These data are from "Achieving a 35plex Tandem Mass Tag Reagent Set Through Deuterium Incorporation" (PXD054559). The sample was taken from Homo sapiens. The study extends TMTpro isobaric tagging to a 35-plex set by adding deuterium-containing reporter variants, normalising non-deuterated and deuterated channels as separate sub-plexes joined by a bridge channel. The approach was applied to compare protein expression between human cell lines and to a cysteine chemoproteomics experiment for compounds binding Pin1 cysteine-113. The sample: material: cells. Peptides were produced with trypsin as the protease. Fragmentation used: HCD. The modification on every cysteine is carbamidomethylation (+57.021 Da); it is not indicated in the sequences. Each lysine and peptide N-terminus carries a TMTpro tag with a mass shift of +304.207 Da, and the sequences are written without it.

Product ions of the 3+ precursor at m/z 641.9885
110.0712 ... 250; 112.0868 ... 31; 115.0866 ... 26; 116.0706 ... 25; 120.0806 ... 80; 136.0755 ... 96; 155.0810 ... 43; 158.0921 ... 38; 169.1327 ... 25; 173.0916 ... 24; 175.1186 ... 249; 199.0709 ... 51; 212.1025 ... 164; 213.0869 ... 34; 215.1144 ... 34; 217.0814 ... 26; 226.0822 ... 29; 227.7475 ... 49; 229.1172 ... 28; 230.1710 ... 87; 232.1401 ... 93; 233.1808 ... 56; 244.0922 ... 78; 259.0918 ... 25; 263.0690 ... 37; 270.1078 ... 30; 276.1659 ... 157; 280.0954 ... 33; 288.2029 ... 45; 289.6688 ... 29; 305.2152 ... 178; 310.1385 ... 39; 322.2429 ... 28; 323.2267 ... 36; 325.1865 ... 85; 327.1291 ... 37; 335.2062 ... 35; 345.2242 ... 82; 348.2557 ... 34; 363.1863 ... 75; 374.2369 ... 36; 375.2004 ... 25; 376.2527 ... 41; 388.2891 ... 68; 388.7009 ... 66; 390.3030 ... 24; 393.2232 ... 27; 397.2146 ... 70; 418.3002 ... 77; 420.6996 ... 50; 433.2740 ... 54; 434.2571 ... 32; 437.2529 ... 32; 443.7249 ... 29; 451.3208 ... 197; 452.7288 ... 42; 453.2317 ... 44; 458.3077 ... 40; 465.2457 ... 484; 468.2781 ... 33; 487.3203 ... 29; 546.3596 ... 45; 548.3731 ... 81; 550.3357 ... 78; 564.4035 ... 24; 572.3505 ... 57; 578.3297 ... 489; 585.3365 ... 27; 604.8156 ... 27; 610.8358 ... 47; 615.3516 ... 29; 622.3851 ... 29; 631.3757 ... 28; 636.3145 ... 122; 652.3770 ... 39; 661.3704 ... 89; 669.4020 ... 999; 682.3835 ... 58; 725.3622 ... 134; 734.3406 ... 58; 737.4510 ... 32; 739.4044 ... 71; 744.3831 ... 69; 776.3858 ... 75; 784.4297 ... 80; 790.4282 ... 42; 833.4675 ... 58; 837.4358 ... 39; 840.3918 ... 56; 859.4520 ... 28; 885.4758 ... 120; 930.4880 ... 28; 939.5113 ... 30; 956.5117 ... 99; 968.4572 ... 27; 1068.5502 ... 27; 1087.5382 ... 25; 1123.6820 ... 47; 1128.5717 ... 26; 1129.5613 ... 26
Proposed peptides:
1) CLM(+15.99)DQATDPNILGR, 99%
Modified residues: oxidation on M3; Molecular formula: C73[13C]7H135N21[15N]2O27S2; Calculated monoisotopic mass: 1922.9515 Da; Precursor mass error: -4.1 ppm; Intensity explained: 55%; Source protein: DNA-dependent protein kinase catalytic subunit (PRKDC, P78527); Position in protein: 4106-4119
Peaks accounted for: R-NH3 immonium (112.0868), internal AT-H2O (155.0810), y1-NH3 (158.0921), internal AT (173.0916), y1 (175.1186), internal TD-H2O (199.0709), internal PN (212.1025), internal DP (213.0869), y2-NH3 (215.1144), internal TD (217.0814), y2 (232.1401), internal DQ (244.0922), internal M(+15.99)D (263.0690), cleaved tag (305.2152), internal PNI (325.1865), internal DPN (327.1291), y6++ (335.2062), y3 (345.2242), a1 (437.2529), y4 (458.3077), b1 (465.2457), a2 (550.3357), y5 (572.3505), b2 (578.3297), precursor-NH3+++ (636.3145), y6-NH3 (652.3770), y6 (669.4020), b3 (725.3622), y7 (784.4297), b4 (840.3918), y8 (885.4758), y9 (956.5117), b5 (968.4572)